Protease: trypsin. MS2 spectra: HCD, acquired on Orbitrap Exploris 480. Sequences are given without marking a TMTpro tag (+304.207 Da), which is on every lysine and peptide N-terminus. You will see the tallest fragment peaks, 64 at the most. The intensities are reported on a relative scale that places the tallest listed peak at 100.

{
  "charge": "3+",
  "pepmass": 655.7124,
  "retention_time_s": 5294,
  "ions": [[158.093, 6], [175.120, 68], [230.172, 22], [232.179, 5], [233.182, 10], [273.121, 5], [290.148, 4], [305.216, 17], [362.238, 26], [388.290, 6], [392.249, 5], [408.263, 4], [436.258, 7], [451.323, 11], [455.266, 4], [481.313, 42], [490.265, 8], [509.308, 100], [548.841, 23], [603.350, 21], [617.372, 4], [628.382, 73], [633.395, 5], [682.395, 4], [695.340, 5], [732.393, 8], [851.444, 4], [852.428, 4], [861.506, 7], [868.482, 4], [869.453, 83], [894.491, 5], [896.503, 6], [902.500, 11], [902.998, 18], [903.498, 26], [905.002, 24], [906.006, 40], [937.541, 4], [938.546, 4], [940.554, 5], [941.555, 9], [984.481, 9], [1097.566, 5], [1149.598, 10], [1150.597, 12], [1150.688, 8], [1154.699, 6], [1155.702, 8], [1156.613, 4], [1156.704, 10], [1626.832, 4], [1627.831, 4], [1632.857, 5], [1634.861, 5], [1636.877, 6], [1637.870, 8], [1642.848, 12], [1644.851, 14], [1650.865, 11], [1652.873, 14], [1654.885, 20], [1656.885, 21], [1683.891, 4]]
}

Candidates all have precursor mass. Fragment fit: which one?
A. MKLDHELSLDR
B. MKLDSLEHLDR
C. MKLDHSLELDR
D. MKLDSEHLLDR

MKLDHELSLDR, listed as A. A count of matched b and y ions gives 11 for A, 7 for B, 9 for C and 7 for D.

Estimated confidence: high
Labelled peaks: 869.453 is y7, 175.120 is y1, 548.841 is b4++, 603.350 is y5, 305.216 is tag ion, 984.481 is y8, 732.393 is y6, 490.265 is y4, 436.258 is b1, 158.093 is y1-NH3, 1097.566 is y9, 273.121 is y2-NH3, 852.428 is y7-NH3, 617.372 is b5++, 851.444 is y7-H2O, 290.148 is y2, 408.263 is a1